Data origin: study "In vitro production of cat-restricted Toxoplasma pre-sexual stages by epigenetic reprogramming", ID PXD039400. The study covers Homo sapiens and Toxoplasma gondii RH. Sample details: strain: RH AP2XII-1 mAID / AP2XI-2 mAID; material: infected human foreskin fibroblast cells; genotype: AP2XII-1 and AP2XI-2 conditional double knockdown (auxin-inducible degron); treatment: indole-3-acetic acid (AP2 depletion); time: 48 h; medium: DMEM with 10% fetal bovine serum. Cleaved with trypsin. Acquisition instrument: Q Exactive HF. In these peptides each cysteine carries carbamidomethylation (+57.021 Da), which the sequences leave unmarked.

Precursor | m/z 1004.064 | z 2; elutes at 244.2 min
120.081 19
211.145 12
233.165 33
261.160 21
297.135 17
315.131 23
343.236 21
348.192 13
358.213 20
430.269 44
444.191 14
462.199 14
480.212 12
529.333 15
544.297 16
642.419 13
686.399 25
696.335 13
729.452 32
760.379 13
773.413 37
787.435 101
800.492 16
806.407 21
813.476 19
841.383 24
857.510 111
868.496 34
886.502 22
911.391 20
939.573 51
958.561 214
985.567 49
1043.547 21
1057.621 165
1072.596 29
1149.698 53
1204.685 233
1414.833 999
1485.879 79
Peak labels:
343.236: y3 +PVK
430.269: y4 +S
529.333: y5 +V
642.419: y6 +L
729.452: y7 +S
800.492: y8 +A
857.510: y9 +G
958.561: y10 +T
1057.621: y11 +V
1204.685: y12 +F
1414.833: y14 +PL
1485.879: y15 +A
261.160: b2 +FI
348.192: b3 +S
233.165: a2
211.145: int. PL
358.213: int. PLF
120.081: imm. F
Rank 1: FISSSAPLFVTGASLVSPVK
Certainty: 99%
Modifications: none
Theoretical neutral mass: 2006.1088 Da
Precursor neutral mass: 2006.113 Da
Order not shown by the fragments: F1-I2, P7-L8, P18-K20